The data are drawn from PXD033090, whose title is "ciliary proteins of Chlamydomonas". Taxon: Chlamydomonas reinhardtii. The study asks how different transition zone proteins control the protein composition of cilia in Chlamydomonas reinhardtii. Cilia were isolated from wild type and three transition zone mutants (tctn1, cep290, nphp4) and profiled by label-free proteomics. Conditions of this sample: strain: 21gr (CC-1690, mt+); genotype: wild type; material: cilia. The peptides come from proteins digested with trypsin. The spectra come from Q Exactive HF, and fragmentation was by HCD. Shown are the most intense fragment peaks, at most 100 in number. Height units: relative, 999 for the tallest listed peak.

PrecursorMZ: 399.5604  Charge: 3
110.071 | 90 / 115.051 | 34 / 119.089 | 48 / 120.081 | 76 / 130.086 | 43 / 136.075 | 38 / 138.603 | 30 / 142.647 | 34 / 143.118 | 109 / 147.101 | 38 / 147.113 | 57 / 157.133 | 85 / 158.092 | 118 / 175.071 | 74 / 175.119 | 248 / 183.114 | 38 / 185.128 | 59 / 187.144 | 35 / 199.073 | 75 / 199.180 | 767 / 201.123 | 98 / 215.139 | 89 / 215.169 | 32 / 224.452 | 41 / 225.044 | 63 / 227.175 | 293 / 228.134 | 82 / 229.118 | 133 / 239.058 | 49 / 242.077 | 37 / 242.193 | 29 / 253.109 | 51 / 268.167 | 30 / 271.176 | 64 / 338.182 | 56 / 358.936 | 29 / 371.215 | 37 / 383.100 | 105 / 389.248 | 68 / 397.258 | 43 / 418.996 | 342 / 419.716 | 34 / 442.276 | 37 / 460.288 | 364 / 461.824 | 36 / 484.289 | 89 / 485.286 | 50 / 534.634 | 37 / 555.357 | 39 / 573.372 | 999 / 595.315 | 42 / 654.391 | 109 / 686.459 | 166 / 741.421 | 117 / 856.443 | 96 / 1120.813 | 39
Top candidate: GGILDSGLSHLK, fairly high
Mods: none
Theoretical neutral mass: 1195.6561 Da
Mass error: +2.7 ppm
Cleavages seen: 8 of 11
Precursor neutral mass: 1195.659 Da
Order taken from the database: G7-L8, H10-L11
What each peak is: 110.071 is imm. H, 115.051 is b2+, 130.086 is y1-NH3+, 147.113 is y1+, 228.134 is b3+, 371.215 is y7++, 397.258 is y3+, 419.716 is y8-H2O++, 484.289 is y4+, 654.391 is y6+, 741.421 is y7+, 856.443 is y8+